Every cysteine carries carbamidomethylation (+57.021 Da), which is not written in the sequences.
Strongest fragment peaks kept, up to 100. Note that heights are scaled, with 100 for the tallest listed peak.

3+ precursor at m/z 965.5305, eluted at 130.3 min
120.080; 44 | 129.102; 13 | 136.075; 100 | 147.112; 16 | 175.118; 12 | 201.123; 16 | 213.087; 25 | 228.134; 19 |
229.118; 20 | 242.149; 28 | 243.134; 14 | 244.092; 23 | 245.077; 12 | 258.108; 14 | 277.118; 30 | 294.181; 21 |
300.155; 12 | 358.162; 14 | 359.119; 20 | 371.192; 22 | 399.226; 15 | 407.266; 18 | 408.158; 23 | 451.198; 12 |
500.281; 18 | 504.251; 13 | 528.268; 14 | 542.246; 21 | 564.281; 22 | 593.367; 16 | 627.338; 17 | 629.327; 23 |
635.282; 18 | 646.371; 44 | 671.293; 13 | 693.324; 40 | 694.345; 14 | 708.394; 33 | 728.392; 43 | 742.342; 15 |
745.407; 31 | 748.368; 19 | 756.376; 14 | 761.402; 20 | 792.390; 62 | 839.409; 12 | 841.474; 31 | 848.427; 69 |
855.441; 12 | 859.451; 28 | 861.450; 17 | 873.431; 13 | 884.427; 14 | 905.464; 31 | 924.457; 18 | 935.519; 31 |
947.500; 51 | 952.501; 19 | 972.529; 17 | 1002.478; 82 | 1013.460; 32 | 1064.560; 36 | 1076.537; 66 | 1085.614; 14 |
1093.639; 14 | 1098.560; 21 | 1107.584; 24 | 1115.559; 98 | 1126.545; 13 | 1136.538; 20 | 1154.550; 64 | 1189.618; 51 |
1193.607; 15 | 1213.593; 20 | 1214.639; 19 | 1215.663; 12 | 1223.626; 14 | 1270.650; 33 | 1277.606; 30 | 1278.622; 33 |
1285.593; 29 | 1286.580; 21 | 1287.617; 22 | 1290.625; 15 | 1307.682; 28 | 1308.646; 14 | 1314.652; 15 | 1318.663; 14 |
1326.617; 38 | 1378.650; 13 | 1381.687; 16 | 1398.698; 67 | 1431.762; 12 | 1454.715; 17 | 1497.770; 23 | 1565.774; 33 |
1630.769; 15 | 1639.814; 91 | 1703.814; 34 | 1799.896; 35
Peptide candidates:
  VQSLAQK[Acetyl]LDLDISNIELINPATSELK (0.40)
Marked peaks:
129.102 → y1-H2O
147.112 → y1
228.134 → b2
399.226 → b7²⁺
627.338 → b6
728.392 → y7-NH3
745.407 → y7
859.451 → y8
935.519 → y17²⁺
972.529 → y9
1085.614 → y10
1214.639 → y11

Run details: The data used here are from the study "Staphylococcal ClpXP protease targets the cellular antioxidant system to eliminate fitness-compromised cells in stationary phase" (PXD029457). The sample comes from Staphylococcus aureus. Digestion: trypsin. For these measurements the instrument was Orbitrap Fusion Lumos.